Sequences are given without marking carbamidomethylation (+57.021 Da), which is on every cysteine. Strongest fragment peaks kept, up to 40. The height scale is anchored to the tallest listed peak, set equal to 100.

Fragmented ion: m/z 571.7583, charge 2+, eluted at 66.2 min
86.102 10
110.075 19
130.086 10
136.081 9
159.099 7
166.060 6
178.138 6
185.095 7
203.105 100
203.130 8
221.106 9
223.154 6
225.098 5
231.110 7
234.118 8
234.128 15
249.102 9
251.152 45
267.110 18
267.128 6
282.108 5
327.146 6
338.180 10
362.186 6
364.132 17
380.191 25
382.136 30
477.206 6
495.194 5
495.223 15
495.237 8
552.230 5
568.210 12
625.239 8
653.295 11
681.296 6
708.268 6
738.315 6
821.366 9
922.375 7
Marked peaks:
203.105: y2
251.152: b2
380.191: b3
495.223: b4
681.296: b5
738.315: b6
185.095: y2-H2O
362.186: b3-H2O
477.206: b4-H2O
821.366: b7-H2O
223.154: a2
267.110: internal HE
382.136: internal HED
Assignment: IHEDWGTTPS
ID confidence: 0.99
Modifications: none | Molecular formula: C50H71N13O18 | Theoretical neutral mass: 1141.5040 Da | Mass error: -1.7 ppm | Bonds covered: 6 of 9 | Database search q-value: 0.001 | Observed mass: 1141.502 Da | Peptide ends: one end was not made by the enzyme | Order taken from the database: I1-H2, P9-S10

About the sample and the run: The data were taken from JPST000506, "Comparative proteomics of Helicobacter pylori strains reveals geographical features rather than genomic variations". The enzyme used for digestion was trypsin.